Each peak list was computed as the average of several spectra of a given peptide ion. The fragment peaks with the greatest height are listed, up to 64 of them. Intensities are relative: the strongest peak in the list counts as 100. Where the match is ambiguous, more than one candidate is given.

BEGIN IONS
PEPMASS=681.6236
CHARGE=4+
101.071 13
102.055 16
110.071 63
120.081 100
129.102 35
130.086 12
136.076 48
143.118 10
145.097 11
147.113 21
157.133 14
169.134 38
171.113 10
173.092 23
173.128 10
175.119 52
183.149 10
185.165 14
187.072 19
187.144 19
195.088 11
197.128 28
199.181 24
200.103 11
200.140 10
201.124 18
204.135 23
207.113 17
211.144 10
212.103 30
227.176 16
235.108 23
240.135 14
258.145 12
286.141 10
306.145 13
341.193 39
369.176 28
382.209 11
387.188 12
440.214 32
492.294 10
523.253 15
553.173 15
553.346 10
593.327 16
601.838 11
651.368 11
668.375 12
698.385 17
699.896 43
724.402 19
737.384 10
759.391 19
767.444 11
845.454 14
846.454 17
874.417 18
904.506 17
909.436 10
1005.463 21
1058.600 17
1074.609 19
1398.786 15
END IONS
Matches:
1. EGVTPNLDTITALPVQGLHVDLVHGK: 0.99
Mods: none
Calculated mass: 2722.4654 Da
Intensity explained: 40%
Protein's organism: Escherichia coli
What each peak is:
101.071 → immonium Q
102.055 → a1+
110.071 → immonium H
129.102 → y1-H2O+
130.086 → y1-NH3+
147.113 → y1+
187.072 → b2+
204.135 → y2+
258.145 → a3+
286.141 → b3+
341.193 → y3+
369.176 → b4-H2O+
382.209 → int. PVQG
387.188 → b4+
440.214 → int. PNLD
553.346 → y5+
593.327 → y11-NH3++
601.838 → y11++
651.368 → y12++
668.375 → y6+
699.896 → y13++
767.444 → y7+
904.506 → y8+
909.436 → b9-H2O+
1074.609 → y10+
1398.786 → y13+

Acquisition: The sample derives from Escherichia coli. Precursor fragmentation: HCD.